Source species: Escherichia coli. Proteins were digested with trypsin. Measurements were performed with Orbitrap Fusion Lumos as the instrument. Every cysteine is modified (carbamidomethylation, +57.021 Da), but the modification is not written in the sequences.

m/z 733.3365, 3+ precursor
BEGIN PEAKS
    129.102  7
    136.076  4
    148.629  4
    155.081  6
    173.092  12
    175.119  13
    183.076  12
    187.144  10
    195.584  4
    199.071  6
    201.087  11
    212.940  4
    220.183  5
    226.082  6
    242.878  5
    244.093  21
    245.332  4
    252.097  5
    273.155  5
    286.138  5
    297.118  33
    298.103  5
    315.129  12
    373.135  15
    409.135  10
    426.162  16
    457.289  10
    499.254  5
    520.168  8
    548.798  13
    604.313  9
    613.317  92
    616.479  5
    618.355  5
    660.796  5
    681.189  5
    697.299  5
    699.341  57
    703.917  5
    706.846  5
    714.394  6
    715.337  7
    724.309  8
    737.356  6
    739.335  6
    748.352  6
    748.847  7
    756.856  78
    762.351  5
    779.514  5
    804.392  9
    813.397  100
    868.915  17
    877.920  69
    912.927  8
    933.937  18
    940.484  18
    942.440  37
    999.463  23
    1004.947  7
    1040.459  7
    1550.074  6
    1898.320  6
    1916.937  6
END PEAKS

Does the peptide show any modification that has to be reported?
No, there is none to report.

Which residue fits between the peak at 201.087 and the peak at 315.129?
That is a gap of 114.042, so it matches asparagine (N) (residue mass 114.043).

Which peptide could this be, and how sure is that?
EANEEIDGDERPETSHLTR
Conf.: 0.99

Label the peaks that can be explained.
173.092 -> a2, 175.119 -> y1, 183.076 -> b2-18, 201.087 -> b2, 226.082 -> int NE-18, 244.093 -> int NE, 286.138 -> int IDG, 297.118 -> b3-18, 298.103 -> b3-17, 315.129 -> b3, 373.135 -> int NEE, 426.162 -> b4-18, 548.798 -> y9^2+, 604.313 -> y10-18^2+, 613.317 -> y10^2+, 699.341 -> y12^2+, 714.394 -> y6, 756.856 -> y13^2+, 804.392 -> y14-18^2+, 813.397 -> y14^2+, 868.915 -> y15-18^2+, 877.920 -> y15^2+, 940.484 -> y8, 942.440 -> y16^2+, 999.463 -> y17^2+

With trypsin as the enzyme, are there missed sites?
None.

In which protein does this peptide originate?
Dye-decolorizing peroxidase YfeX (yfeX, Q8XBI9), residues 200 to 218; the same sequence is also encoded elsewhere (other genes: 1).

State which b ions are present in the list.
b2 and b3.

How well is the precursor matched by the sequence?
Using the theoretical m/z of 733.3367, one obtains an error of -0.3 ppm.